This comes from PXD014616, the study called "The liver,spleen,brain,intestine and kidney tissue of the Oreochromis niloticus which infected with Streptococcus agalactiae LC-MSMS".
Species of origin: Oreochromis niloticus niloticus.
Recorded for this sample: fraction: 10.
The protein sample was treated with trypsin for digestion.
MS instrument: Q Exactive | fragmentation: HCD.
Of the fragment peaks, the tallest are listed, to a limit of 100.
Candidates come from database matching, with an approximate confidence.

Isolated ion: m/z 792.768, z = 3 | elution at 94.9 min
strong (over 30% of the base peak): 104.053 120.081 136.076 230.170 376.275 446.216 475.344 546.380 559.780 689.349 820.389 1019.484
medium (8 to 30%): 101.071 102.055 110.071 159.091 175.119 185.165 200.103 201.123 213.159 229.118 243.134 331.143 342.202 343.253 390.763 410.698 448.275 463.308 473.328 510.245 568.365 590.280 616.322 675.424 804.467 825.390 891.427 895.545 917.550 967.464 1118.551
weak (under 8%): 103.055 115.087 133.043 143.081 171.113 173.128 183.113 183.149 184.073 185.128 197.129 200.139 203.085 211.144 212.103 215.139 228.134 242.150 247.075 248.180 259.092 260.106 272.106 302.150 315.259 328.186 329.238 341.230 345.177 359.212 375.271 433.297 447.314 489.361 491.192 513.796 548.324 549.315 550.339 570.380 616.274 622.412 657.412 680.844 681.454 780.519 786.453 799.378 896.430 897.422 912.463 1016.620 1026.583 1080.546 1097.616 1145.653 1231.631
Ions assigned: {"y1": 376.275, "y2": 475.344, "y3": 546.380, "y4": 675.424, "y5": 804.467, "y6": 917.550, "y7": 1016.620, "y8": 1145.653, "b3": 590.280, "b4": 689.349, "b5": 820.389, "b6": 891.427, "b7": 1019.484, "b8": 1118.551, "b9": 1231.631, "y4-H2O": 657.412, "y5-H2O": 786.453, "int MAQ": 331.143, "int VIE": 342.202, "imm(Q)": 101.071, "imm(E)": 102.055, "imm(M)": 104.053, "imm(C(cam))": 133.043, "intact tag": 230.170}
Candidate: (+229.16)-C(+57.02)AEVMAQVIEVIEEAVK(+229.16) (very strong)
Modified residues: a TMT 6/10/11-plex tag on the N-terminus, carbamidomethylation on C1 and a TMT 6/10/11-plex tag on K17
Intensity explained: 46%
Bond coverage: 14 of 16
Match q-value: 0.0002
Taxon: Oreochromis niloticus
Measured neutral mass: 2375.282 Da
Order not fixed by the main ion series: C1-E3